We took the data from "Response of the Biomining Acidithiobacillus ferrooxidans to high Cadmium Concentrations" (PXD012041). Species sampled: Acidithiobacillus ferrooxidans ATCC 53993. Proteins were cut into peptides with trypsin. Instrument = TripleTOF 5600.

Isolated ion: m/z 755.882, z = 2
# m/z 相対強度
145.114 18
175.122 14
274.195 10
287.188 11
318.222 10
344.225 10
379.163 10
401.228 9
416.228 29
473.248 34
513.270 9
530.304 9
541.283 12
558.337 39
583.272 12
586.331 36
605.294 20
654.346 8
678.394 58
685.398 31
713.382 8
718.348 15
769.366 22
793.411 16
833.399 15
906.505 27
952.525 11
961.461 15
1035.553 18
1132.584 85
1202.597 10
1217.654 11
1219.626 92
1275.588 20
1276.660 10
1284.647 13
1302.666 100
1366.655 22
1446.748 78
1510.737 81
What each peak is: y1 +R 175.122, y5 678.394, y6 +D 793.411, y7 +I 906.505, y8 +E 1035.553, y9 +P 1132.584, y10 +S 1219.626, b5 718.348, b6 +D 833.399, b7 +Q 961.461, y10-NH3 1202.597, PEIDQ internal 583.272
First choice: [+144.1021]-M[+15.9949]SPEIDQYLVR
Conf.: firm, 99%
PTMs: an iTRAQ 4-plex tag on the N-terminus and oxidation on M1
Explained intensity: 36%
Bonds covered: 8 of 10
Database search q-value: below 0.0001
Source protein: CbbQ/NirQ/NorQ/GpvN family protein (p30, Q9X9L2)
Location: 1-11
Residues the ladder does not order: Y8-V10